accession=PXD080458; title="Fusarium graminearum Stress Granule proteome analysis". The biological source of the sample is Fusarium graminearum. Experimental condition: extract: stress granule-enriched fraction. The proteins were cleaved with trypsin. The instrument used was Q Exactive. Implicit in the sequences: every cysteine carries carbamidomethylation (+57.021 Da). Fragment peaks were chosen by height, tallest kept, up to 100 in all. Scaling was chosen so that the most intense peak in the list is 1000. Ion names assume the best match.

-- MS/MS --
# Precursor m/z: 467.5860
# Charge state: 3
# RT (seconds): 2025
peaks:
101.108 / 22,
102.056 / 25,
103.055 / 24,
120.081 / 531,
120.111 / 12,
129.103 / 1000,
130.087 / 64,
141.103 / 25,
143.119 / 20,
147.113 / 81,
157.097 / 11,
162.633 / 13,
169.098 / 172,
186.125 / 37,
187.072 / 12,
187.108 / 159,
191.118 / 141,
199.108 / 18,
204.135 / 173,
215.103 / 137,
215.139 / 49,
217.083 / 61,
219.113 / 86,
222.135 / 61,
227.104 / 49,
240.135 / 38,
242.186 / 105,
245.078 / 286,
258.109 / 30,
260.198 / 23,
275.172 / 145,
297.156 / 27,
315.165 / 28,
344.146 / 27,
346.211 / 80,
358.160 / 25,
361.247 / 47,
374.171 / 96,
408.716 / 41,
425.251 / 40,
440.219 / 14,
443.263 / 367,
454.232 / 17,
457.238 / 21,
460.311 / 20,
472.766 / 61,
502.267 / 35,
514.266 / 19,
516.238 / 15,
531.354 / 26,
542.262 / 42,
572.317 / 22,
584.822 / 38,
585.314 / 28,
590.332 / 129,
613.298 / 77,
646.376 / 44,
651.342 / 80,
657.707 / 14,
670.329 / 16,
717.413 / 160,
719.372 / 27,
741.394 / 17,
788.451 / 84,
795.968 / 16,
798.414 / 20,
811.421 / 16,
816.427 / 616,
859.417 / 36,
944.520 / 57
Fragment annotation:
mz,ion
147.113,y1 +K
204.135,y2 +G
275.172,y3 +A
346.211,y4 +A
443.263,y5 +P
222.135,y5²⁺
590.332,y6 +F
719.372,y7 +E
816.427,y8 +P
408.716,y8²⁺
944.520,y9 +K
472.766,y9²⁺
651.342,y12²⁺ +DEL
215.103,b2 +VD
344.146,b3 +E
811.421,b7
129.103,y1-H2O
130.087,y1-NH3
186.125,y2-H2O
798.414,y8-H2O
584.822,y11-H2O²⁺
187.108,a2
141.103,int PA-CO
169.098,int PA
199.108,int PE-CO
217.083,int DE-CO
227.104,int PE
240.135,int PAA
242.186,int LK
245.078,int DE
297.156,int PAAG
358.160,int DEL
374.171,int PEF
502.267,int KPEF
542.262,int PEFPA
613.298,int PEFPAA
101.108,imm. K
102.056,imm. E
120.081,imm. F
Plausible peptides: {"VDELKPEFPAAGK": "99%"}
Modified residues: none
Molecular formula: C64H101N15O20
Precursor error: +1.0 ppm
Matched intensity: 82%
Cleavages seen: 12 of 12
Source protein: Uncharacterized protein (FUG_LOCUS179154, A0A2H3H159)
Taxon: Gibberella zeae
Residues whose order the peaks leave open: none
Likely interfering peptide: FAADAVTLK (2+, m/z 468.26): b2 219.113, y2 260.198, y3 361.247, y4 460.311, y5 531.354, y6 646.376, y7 717.413, y8 788.451